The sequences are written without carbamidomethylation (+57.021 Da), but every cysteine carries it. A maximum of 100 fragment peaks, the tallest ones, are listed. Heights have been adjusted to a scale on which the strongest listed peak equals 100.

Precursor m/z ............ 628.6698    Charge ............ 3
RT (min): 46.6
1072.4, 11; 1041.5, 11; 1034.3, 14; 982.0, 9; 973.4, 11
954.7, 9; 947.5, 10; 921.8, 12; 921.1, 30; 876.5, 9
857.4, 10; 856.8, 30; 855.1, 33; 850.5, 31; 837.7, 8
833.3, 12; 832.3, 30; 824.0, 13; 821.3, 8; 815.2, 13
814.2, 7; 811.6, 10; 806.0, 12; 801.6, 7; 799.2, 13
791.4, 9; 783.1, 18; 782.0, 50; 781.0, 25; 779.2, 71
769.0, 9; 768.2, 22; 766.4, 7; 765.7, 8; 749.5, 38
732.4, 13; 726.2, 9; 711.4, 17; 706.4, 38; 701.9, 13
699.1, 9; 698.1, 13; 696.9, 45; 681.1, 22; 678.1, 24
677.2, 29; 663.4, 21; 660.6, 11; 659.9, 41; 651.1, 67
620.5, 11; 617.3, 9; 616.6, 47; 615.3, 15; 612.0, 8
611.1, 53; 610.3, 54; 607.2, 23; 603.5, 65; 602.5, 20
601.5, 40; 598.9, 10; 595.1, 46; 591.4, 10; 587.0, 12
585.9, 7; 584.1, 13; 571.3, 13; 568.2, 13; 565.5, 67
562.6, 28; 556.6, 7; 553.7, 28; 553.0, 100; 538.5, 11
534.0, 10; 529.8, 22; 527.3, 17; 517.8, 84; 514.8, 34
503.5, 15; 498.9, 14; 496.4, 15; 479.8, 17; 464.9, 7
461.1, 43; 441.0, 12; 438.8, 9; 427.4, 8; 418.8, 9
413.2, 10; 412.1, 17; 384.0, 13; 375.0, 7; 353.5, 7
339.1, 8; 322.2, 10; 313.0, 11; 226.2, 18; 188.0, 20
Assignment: LRIM(ox)FPM(ox)IATLNEFR
Estimated probability: 99%
PTMs: oxidation on M4 and oxidation on M7
Monoisotopic mass: 1882.9797 Da
Precursor error: +4.1 ppm
Explained intensity: 21%
Bonds covered: 6 of 14
Source protein: Phosphoenolpyruvate-protein phosphotransferase (C8U37_10192, A0A2T5IR09)
Position in protein: 388-402
Protein's organism: Trichococcus patagoniensis
Neutral mass: 1882.988 Da
Residues the ladder does not order: L1-F5, P6-M7, T10-E13
Explained peaks: 553.0 is b9²⁺ | 517.8 is b8²⁺ | 779.2 is y6 | 782.0 is b13²⁺ | 461.1 is b7²⁺ | 855.1 is b14²⁺ | 850.5 is y7 | 677.2 is b5 | 322.2 is y2 | 339.1 is b5²⁺

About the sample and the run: Organism: Trichococcus patagoniensis. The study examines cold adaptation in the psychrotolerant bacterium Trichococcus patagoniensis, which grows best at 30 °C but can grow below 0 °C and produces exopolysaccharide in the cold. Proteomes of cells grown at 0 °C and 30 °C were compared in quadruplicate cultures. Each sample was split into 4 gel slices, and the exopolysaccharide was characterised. Conditions of this sample: strain: DSM 18806T; material: cells; treatment: growth at 30 °C; extract: French press lysate, in-gel tryptic digest; fraction: gel slice a. Proteins were subjected to digestion with trypsin. Data were collected with CID fragmentation on LTQ Orbitrap. Fragment tolerance: 0.5 m/z.